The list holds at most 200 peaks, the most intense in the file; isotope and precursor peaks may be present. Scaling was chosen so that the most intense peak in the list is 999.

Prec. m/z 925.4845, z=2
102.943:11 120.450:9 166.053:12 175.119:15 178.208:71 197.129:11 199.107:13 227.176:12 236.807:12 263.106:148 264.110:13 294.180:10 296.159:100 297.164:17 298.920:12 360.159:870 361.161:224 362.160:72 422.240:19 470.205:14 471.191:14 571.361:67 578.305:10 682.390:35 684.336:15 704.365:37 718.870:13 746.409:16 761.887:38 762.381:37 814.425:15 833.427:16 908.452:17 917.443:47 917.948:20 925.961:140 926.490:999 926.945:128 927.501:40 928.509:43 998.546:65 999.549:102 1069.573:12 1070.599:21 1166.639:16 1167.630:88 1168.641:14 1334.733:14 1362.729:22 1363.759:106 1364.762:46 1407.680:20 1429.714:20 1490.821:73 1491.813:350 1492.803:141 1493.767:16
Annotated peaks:
166.053: y1
197.129: int(PV)
199.107: y2-64
263.106: y2
264.110: y2 isotope
294.180: int(PPV)
296.159: y3-64
297.164: y3-64 isotope
360.159: y3
361.161: y3 isotope
362.160: y3 2nd isotope
422.240: b5
470.205: y4-18
471.191: y4-17
684.336: y6
814.425: b9
998.546: b11
1166.639: b13
1362.729: b15
1490.821: b16
What it could be:
* AGPPVPASHIAPAPVQPPM(+15.99), highly likely
Mods: oxidation on M19 | Formula: C84H132N22O23S | Precursor error: -0.6 ppm | Matched intensity: 38% | Cleavages seen: 8 of 18 | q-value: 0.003 | Observed mass: 1848.954 Da | Peptide ends: one end was not made by the enzyme | Order not shown by the fragments: A1-V5, P6-H9, I10-A11, P12-A13, P14-V15

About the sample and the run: The measurements used Orbitrap Fusion ETD as the mass spectrometer and HCD for fragmentation. Origin: chemical peptide synthesis.